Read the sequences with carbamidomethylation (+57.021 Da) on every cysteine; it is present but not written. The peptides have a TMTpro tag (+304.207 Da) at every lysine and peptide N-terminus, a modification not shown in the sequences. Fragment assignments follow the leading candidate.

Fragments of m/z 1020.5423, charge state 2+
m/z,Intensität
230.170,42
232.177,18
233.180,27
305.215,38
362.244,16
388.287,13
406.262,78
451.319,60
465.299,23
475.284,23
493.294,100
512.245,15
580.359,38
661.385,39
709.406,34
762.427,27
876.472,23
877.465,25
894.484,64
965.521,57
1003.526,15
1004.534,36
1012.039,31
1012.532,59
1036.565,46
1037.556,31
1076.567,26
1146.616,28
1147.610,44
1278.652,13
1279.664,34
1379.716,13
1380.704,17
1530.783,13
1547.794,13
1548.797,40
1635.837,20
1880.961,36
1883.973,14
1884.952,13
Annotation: 451.319: y1 +K, 580.359: y2 +E, 709.406: y3 +E, 894.484: y5 +GQ, 965.521: y6 +A, 1036.565: y7 +A, 1278.652: y9 +NQ, 1379.716: y10 +T, 1547.794: y12 +PA, 406.262: b1 +T, 493.294: b2 +S, 661.385: b4 +PA, 762.427: b5 +T, 876.472: b6 +N, 1004.534: b7 +Q, 1146.616: b9 +AA, 877.465: y5-NH3, 1530.783: y12-NH3, 475.284: b2-H2O, 465.299: a2, 1012.039: precursor-NH3++, 512.245: int(PATNQ), 305.215: tag ion, 1012.532: precursor-NH3++ 13C
Suggested sequence: TSPATNQAAGQEEK
Assignment confidence: very high
PTMs: only the fixed ones
Molecular formula: C73[13C]14H144N20[15N]4O31
Theoretical neutral mass: 2039.0780 Da
Error: -3.9 ppm
Matched intensity: 69%
Backbone bonds with an ion: 11 of 13
Protein match: Purkinje cell protein 4-like protein 1 (PCP4L1, A6NKN8)
Protein's organism: Homo sapiens
Neutral mass: 2039.070 Da
Order not fixed by the main ion series: P3-A4, G10-Q11

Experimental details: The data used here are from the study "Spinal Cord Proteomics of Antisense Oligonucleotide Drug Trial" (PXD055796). Derived from Homo sapiens. Recorded for this sample: run type: fraction series; material: spinal cord tissue; extract: high-pH reversed-phase peptide fraction; fraction: 56. Proteins were cut into peptides with trypsin. How were the spectra acquired? On Orbitrap Astral, using HCD.